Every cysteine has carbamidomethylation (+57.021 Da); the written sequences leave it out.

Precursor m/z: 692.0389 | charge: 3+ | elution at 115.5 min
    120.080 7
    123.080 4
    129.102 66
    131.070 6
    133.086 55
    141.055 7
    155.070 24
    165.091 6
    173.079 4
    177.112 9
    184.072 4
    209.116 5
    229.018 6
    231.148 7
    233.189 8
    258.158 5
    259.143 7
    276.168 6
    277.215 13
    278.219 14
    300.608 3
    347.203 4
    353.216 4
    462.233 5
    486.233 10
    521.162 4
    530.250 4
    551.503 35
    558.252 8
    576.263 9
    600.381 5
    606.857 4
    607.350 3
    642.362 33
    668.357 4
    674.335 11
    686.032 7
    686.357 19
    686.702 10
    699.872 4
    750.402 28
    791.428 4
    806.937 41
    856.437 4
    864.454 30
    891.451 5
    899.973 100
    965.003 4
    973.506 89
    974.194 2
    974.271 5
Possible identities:
  KFADLTDAAARNAELLRQA (confidence 90%)
Formula: C89H148N28O29
Calculated monoisotopic mass: 2073.0967 Da
Precursor mass error: -0.9 ppm
Matched intensity: 52%
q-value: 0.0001
Protein: Glial fibrillary acidic protein (GFAP, P14136)
Precursor neutral mass: 2073.095 Da
Marked peaks:
- 899.973: y17++
- 973.506: y18++
- 806.937: y15++
- 642.362: y12++
- 864.454: y16++
- 750.402: y14++
- 686.357: precursor-NH3+++
- 686.032: precursor-H2O+++
- 120.080: Imm-F
- 259.143: b2-NH3
- 276.168: b2
- 462.233: b4
- 258.158: b2-H2O
- 600.381: y5
- 891.451: y17-NH3++
- 699.872: y13++
- 347.203: b3
- 965.003: y18-NH3++

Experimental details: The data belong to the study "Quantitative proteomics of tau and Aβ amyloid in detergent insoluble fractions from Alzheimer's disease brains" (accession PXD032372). This one is from Homo sapiens. Sample details: material: frontal cortex; clinical group: Alzheimer's disease. The protein sample was treated with Lys-N for digestion. Acquired on Orbitrap Eclipse with HCD.